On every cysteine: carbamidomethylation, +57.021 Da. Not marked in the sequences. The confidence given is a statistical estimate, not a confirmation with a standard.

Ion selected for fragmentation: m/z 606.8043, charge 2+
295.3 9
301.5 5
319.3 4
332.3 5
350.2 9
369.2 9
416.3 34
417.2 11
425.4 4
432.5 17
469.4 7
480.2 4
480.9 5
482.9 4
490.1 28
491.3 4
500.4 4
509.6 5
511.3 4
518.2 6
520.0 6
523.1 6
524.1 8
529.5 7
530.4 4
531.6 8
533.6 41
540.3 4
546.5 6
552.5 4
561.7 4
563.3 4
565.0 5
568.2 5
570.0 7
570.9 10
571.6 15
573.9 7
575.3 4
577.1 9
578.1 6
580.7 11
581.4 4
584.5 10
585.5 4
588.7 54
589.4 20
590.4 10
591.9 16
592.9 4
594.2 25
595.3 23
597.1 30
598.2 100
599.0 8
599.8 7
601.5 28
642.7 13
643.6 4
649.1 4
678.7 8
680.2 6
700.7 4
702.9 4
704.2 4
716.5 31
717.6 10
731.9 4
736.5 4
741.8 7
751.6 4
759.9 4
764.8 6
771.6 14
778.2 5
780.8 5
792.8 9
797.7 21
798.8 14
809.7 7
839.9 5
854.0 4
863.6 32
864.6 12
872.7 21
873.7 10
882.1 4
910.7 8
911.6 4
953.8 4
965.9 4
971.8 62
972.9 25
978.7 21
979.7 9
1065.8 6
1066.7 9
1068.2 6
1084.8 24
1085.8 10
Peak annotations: 416.3 [y3], 601.5 [y5], 716.5 [y6], 863.6 [y7], 432.5 [y7++], 978.7 [y8], 490.1 [y8++], 1065.8 [y9], 533.6 [y9++], 350.2 [b3], 910.7 [b8], 332.3 [b3-H2O], 594.2 [b5-H2O], 469.4 [a4], 598.2 [parent-H2O++], 417.2 [y3 iso1], 717.6 [y6 iso1], 864.6 [y7 iso1], 911.6 [b8 iso1], 979.7 [y8 iso1]
Call: FSDFDANLKR
Reliability: very high
Mods: none
Calculated monoisotopic mass: 1211.5935 Da
Precursor error: +0.5 ppm
Share of listed intensity explained: 37%
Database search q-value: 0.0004
Species: Selaginella moellendorffii
Precursor neutral mass: 1211.594 Da
Stretches of unproven order: A6-N7, K9-R10

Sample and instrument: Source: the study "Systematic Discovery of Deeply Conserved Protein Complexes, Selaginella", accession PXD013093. The sample under study is from Selaginella moellendorffii. The digest was prepared with trypsin. Analysis was carried out on Orbitrap Fusion Lumos. Fragment m/z values are accurate only to about 0.5.